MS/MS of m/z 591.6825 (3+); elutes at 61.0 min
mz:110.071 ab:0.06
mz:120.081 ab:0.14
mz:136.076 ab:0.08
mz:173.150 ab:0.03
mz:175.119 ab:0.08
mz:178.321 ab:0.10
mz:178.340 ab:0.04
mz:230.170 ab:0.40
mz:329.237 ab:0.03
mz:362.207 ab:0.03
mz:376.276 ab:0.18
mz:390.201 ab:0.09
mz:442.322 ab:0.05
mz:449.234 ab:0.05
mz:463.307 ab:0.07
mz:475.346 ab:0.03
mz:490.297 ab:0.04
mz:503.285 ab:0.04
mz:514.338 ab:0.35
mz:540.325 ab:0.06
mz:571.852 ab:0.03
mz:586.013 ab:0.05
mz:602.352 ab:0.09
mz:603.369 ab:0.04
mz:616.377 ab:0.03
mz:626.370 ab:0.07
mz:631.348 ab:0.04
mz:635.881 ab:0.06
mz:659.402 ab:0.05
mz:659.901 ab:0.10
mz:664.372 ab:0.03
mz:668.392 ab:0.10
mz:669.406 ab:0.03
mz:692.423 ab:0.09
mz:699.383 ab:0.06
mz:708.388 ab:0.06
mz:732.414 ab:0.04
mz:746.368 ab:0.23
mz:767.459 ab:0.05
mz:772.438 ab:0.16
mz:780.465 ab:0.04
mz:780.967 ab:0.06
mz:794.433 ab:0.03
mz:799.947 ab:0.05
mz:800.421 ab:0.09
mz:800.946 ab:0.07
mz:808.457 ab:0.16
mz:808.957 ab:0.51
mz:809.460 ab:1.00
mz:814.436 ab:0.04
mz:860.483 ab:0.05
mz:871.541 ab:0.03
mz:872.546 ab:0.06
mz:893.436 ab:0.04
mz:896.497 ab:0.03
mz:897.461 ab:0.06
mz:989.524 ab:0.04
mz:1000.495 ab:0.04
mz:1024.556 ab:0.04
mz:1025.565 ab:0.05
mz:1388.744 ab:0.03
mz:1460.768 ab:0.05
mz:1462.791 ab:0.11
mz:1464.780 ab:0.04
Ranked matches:
1. (tmt)-C(cam)IQDFFK(tmt)K(tmt) [confident, 99%]
Calculated monoisotopic mass: 1772.0263 Da; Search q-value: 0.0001; Taxon: Homo sapiens; Neutral mass: 1772.026 Da; Residues whose order the peaks leave open: F6-K7
Labelled peaks: tag ion = 230.170, y4++ = 514.338, b4 = 746.368, y1 = 376.276, imm. F = 120.081, y7++ = 692.423, b1 = 390.201, y6++ = 635.881, b7++ = 699.383, precursor-NH3+++ = 586.013, b3 = 631.348, b5 = 893.436, b2 = 503.285, a1 = 362.207, y5++ = 571.852

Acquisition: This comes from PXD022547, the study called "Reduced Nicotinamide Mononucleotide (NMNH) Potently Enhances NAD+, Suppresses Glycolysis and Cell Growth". Source species: Homo sapiens. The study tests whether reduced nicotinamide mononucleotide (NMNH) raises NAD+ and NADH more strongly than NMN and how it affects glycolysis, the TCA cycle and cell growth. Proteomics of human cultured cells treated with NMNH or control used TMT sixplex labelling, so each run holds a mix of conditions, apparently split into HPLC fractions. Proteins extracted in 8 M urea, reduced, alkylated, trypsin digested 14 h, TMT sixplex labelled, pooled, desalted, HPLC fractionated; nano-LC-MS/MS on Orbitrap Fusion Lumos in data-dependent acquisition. Recorded for this sample: material: cultured cells. The digest was prepared with trypsin. The measurements used Orbitrap Fusion Lumos as the mass spectrometer and HCD for fragmentation.